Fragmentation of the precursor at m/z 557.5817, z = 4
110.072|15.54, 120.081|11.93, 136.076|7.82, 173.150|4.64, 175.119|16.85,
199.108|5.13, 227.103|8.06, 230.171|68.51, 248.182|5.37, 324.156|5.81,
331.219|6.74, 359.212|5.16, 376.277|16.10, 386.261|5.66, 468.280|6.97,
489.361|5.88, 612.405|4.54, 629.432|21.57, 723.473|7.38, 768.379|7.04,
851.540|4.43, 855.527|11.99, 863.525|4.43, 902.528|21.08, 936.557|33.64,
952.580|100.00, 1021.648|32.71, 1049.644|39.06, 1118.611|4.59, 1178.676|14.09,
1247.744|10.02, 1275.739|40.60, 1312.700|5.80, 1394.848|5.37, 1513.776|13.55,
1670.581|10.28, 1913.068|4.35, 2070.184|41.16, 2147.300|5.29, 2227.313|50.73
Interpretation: (+229.16)-EK(+229.16)YGIPEPPEPK(+229.16)R
Reliability: very strong
Elemental formula: C94[13C]12H170N21[15N]3O27
Calculated mass: 2226.2981 Da
Intensity explained: 72%
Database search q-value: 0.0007
Interpreted peaks:
imm Y: 136.08
y1: 175.12
internal-PE-CO: 199.11
internal-PE: 227.10
cleaved tag: 230.17
internal-PEP: 324.16
a1: 331.22
b1: 359.21
y6-NH3++: 468.28
y3-NH3: 612.41
y3: 629.43
a3: 851.54
y5: 855.53
b4: 936.56
y6: 952.58
a5: 1021.65
b5: 1049.64
y8: 1178.68
a7: 1247.74
b7: 1275.74
p: 2227.31

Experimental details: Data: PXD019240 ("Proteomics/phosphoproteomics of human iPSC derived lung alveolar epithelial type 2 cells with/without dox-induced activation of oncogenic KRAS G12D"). The specimen is from Homo sapiens. The sample: strain: iPSC line with NKX2-1 GFP and SFTPC tdTomato reporters; material: iPSC-derived alveolar epithelial type 2 cells; genotype: doxycycline-inducible KRAS G12D in AAVS1; extract: whole proteome; tmt mix: doxycycline vs vehicle. Enzyme: trypsin. Instrument | Q Exactive HF-X. The peak lists were processed by MaxQuant, which moves fragments of known charge to their 1+ m/z.